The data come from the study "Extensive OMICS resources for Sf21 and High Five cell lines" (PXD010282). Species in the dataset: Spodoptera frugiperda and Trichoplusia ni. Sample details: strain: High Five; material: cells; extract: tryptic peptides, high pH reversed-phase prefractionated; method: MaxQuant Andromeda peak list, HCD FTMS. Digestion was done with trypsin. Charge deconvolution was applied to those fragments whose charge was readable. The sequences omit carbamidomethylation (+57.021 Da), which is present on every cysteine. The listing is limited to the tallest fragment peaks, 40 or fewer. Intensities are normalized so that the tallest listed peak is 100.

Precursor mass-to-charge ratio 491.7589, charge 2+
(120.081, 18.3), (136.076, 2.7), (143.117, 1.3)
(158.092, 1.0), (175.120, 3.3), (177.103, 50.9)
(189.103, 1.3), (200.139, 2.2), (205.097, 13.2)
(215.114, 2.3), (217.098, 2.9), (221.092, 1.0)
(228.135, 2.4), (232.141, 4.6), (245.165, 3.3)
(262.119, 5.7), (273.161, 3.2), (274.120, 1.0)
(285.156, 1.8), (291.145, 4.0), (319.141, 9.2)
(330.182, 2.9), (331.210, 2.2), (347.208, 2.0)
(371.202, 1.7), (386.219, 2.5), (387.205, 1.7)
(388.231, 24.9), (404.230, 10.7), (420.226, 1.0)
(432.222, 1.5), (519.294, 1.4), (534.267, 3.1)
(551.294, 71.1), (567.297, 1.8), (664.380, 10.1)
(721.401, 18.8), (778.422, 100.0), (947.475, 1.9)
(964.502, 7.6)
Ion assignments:
175.12 → y1
232.14 → y2
331.21 → y3
388.23 → y4
551.29 → y5
664.38 → y6
721.40 → y7
778.42 → y8
205.10 → b2
262.12 → b3
319.14 → b4
432.22 → b5
158.09 → y1-NH3
215.11 → y2-NH3
371.20 → y4-NH3
534.27 → y5-NH3
177.10 → a2
291.15 → a4
404.23 → a5
221.09 → int(YG)
228.14 → int(GGI)
120.08 → Imm-F
136.08 → Imm-Y
Possible identities:
* GFGGIYGVGR, 99%
Mass error: +0.0 ppm
Bonds covered: 8 of 9
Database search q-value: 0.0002
Protein match: Probable aminopeptidase NPEPL1 isoform X1 (LOC113494458, A0A7E5VJU0)
Protein positions: 270-279
Taxon: Trichoplusia ni
Precursor neutral mass: 981.503 Da